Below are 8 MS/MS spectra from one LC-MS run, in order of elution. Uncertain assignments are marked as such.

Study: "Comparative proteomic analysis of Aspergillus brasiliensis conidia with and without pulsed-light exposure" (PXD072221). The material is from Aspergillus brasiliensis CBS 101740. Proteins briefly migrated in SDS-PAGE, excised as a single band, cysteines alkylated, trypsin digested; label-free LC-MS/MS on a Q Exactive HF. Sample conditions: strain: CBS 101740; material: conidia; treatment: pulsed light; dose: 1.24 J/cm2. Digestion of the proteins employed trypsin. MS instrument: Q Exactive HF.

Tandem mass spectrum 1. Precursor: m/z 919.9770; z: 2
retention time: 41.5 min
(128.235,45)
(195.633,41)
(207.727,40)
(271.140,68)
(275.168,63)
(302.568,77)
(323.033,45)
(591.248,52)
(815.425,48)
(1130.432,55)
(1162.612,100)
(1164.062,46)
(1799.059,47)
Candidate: VNGIYEPIHGSAPDIAGK picked at isotope +1
Confidence: 0.60
Observed mass: 1837.939 Da (M+1 peak)
Peak labels:
275.168	y3
815.425	y9
1162.612	y12
271.140	b3

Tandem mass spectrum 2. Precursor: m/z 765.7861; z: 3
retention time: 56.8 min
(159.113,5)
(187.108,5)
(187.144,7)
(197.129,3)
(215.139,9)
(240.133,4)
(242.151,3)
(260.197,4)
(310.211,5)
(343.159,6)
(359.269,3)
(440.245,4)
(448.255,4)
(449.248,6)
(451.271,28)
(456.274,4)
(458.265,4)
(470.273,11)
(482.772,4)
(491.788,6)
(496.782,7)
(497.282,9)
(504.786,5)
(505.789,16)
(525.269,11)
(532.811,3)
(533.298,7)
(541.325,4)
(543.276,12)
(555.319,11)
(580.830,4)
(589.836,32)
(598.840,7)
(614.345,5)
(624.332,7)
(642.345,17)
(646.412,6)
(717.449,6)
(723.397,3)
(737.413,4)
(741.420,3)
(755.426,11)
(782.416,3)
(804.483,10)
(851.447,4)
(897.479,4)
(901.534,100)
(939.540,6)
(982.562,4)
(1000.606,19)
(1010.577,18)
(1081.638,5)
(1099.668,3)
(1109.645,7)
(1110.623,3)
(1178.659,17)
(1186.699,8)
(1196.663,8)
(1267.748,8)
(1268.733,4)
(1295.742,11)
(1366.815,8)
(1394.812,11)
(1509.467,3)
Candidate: LTIQNR[+14.0157]QAAVSVVPSASSLVIK
Confidence: 0.85
Protein match: 60S ribosomal protein L12 (ASPBRDRAFT_27974, A0A1L9UTF8)
Observed mass: 2294.336 Da
Peak labels:
260.197	y2
359.269	y3
646.412	y6
717.449	y7
804.483	y8
901.534	y9
451.271	y9 2+
1000.606	y10
1099.668	y11
1186.699	y12
215.139	b2
939.540	b8
470.273	b8 2+
1010.577	b9
505.789	b9 2+
1109.645	b10
555.319	b10 2+
1196.663	b11
598.840	b11 2+
1295.742	b12
1394.812	b13
1267.748	y13-H2O
1268.733	y13-NH3
197.129	b2-H2O
310.211	b3-H2O
496.782	b9-H2O 2+
497.282	b9-NH3 2+
1178.659	b11-H2O
589.836	b11-H2O 2+
187.144	a2
1366.815	a13
159.113	int. VS-CO
187.108	int. VS
242.151	int. IQ
343.159	int. PSAS
543.276	int. PSASSL

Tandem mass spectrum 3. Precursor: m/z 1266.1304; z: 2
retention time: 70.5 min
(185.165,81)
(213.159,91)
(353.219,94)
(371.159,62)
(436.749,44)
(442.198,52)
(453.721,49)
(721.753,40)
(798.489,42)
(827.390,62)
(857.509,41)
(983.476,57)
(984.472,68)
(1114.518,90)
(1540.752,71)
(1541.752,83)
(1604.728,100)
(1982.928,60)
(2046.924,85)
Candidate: VIISAPSADAPM[+15.9949]FVMGVNNTSYTK picked at isotope +2
Confidence: 0.60
Observed mass: 2530.246 Da (M+2 peak)
Peak labels:
827.390	y7
983.476	y9
1114.518	y10
1604.728	y14
213.159	b2
185.165	a2
984.472	y9 isotope

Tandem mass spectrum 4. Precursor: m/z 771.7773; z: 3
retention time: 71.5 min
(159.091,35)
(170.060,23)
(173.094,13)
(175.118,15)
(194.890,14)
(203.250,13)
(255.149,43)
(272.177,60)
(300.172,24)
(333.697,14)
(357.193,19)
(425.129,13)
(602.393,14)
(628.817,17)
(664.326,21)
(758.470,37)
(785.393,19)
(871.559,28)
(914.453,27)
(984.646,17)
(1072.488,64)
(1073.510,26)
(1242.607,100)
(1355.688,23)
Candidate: LDGTANKSNLGANAILGVSLAIAK picked at isotope +2
Confidence: 0.60
Observed mass: 2312.310 Da (M+2 peak)
Peak labels:
602.393	y6
758.470	y8
871.559	y9
984.646	y10
628.817	b13 2+
664.326	b14 2+

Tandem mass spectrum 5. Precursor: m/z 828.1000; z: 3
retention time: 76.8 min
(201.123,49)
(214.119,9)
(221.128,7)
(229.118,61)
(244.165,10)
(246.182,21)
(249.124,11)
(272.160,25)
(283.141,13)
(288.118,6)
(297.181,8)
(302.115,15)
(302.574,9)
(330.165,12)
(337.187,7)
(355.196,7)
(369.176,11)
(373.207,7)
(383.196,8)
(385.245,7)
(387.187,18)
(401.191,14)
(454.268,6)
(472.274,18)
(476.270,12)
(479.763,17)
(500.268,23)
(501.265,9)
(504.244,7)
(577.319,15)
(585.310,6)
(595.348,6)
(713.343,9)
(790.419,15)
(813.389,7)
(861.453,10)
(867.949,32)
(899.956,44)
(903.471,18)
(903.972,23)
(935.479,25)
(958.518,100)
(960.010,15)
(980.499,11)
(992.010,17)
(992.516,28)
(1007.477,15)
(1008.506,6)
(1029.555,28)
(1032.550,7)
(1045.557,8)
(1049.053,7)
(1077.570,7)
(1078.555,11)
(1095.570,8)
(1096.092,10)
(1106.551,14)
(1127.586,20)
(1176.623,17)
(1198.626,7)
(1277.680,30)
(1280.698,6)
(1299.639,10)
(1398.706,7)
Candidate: not identified
Observed mass: 2481.278 Da

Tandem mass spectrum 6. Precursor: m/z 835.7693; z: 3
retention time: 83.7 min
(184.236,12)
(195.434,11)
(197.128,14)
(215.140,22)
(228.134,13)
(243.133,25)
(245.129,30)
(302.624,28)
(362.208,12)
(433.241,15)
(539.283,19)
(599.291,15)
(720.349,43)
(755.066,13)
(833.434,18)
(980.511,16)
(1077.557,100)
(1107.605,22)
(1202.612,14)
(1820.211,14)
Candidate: IELSSSLQTEINLPFITADASGAK
Confidence: 0.90
Protein match: Iron-sulfur cluster biogenesis chaperone, mitochondrial (ASPBRDRAFT_43214, A0A1L9UJH7)
Observed mass: 2504.286 Da
Peak labels:
362.208	y4
433.241	y5
720.349	y8
833.434	y9
980.511	y10
1077.557	y11
539.283	y11 2+
755.066	y22 3+
243.133	b2
215.140	a2
228.134	int. IN
245.129	int. PF

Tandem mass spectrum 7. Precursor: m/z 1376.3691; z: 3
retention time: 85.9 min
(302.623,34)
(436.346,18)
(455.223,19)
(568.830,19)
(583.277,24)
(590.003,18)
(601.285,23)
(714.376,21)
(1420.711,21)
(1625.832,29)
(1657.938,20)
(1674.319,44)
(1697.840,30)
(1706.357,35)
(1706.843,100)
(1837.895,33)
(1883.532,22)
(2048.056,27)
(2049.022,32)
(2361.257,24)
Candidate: NGSITQIPILTM[+15.9949]PNDDITHPIPDLTGYITEGQIFIDR picked at isotope +2
Confidence: 0.55
Observed mass: 4126.085 Da (M+2 peak)
Peak labels:
1625.832	y14
2048.056	y18
1420.711	y25 2+
1706.357	y30 2+
601.285	b6
714.376	b7
1697.840	y30-NH3 2+
455.223	b5-H2O
583.277	b6-H2O

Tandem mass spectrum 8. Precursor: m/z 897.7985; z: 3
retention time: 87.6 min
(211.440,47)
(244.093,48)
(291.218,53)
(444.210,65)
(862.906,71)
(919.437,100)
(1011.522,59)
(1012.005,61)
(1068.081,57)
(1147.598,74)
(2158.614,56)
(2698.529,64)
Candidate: SLQDIIAILGM[+31.9898]DELSEADKLTVER
Confidence: 0.35
Observed mass: 2690.374 Da
Peak labels:
1147.598	y10
862.906	y15 2+
444.210	b4
244.093	int. QD